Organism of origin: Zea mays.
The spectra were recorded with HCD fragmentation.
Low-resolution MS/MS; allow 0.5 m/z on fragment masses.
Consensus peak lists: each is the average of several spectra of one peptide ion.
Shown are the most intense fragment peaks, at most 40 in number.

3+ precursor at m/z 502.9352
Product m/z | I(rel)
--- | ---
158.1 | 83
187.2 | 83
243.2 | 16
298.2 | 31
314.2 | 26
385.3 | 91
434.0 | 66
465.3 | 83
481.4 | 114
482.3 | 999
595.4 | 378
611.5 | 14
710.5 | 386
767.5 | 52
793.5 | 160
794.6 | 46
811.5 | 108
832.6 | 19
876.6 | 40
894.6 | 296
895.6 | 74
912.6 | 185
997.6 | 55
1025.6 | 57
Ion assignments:
482.3  y4
385.3  b3
710.5  b6
811.5  b7
1025.6  b9
158.1  y1-NH3
465.3  y4-NH3
481.4  b4-NH3
793.5  b7-H2O
997.6  a9
595.4  y5 or b5
894.6  b8-H2O or y8-H2O
912.6  b8 or y8
794.6  b7-H2O iso1
Peptide call: VRELPDTTLYGSR
Reliability: 99%
Modifications: none
Elemental formula: C65H107N19O22
Intensity explained: 88%
Order not fixed by the main ion series: V1-E3, L4-D6, T8-L9, Y10-R13